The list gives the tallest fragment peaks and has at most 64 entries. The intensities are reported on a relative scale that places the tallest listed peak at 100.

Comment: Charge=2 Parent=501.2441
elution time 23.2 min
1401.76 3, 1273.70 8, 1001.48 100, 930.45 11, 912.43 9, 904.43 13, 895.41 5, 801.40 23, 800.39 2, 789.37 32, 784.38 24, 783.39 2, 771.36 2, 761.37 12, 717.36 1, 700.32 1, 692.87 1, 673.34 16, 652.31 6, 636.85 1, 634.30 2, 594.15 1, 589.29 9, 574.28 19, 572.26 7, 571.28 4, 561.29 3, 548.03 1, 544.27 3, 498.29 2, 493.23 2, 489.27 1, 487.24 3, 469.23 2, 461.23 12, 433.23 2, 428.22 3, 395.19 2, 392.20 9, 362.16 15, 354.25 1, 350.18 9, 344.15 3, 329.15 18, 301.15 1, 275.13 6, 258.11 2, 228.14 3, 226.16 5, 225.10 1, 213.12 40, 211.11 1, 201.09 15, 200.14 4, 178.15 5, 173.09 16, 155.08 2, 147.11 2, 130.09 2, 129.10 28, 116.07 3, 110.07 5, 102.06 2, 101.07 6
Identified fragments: y(1) +P (116.07), y(2) +P (213.12), y(3) +H (350.18), y(4) +H (487.24), y(5) +S (574.28), y(6) +V (673.34), y(7) +Q (801.40), y(8) +E (930.45), b(2) +AE (201.09), b(3) +Q (329.15), b(4) +V (428.22), b(6) +SH (652.31), b(7) +H (789.37), b(7)(2+) (395.19), y(4)-H2O (469.23), y(7)-H2O (783.39), y(7)-NH3 (784.38), y(7)-H2O(2+) (392.20), y(8)-H2O (912.43), b(6)-H2O (634.30), b(7)-H2O (771.36), a(2) (173.09), a(3) (301.15), a(7) (761.37), p (1001.48), int QV-CO (200.14), int SH (225.10), int QV (228.14), int EQ (258.11), int HH (275.13), int SHH-H2O (344.15), int SHH (362.16), int VSHH (461.23), imm. Q (101.07), imm. E (102.06), imm. H (110.07)
Leading candidate: AEQVSHHPP
Confidence: firm, 99%
PTMs: none | Mass error: +1.0 ppm | Share of listed intensity explained: 79% | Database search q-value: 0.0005 | Residues whose order the peaks leave open: none

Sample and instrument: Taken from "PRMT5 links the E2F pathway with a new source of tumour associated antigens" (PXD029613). This sample is of Homo sapiens origin. Recorded for this sample: strain: HCT116; material: colon cancer cells. Proteolytic digestion was not part of the sample preparation. These spectra were measured on Orbitrap Fusion Lumos.